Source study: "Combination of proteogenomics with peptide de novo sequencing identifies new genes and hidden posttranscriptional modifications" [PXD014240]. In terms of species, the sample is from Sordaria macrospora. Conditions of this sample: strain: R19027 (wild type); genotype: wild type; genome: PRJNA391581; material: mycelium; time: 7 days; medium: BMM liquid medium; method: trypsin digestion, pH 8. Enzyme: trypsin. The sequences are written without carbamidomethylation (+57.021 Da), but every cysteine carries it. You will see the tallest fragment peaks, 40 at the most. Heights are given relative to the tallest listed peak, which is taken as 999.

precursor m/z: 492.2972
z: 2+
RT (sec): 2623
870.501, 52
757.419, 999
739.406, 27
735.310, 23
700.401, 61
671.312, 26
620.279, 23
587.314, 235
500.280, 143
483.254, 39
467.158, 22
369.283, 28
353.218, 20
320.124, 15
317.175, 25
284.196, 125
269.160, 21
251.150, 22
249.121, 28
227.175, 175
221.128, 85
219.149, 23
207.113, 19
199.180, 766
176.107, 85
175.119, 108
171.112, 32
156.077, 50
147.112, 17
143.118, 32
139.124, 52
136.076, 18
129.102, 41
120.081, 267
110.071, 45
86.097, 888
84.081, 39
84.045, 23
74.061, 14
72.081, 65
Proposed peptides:
1) LIGLSPVER (firm, 99%)
PTMs: none
Molecular formula: C44H78N12O13
Mass error: -1.3 ppm
Explained intensity: 79%
Bonds covered: 6 of 8
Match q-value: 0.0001
From protein: arginine--tRNA ligase (SMACR_08028, A0A8S8ZRE2)
Taxon: Sordaria macrospora
Precursor neutral mass: 982.580 Da
Order not shown by the fragments: P6-E8
Fragment annotation: Imm-V 72.081, Imm-E-H2O 84.045, Imm-L/I 86.097, int. IG-CO 143.118, int. IG 171.112, y1 175.119, a2 199.180, b2 227.175, b3 284.196, y4-NH3 483.254, y4 500.280, y5 587.314, y6 700.401, y7-H2O 739.406, y7 757.419, y8 870.501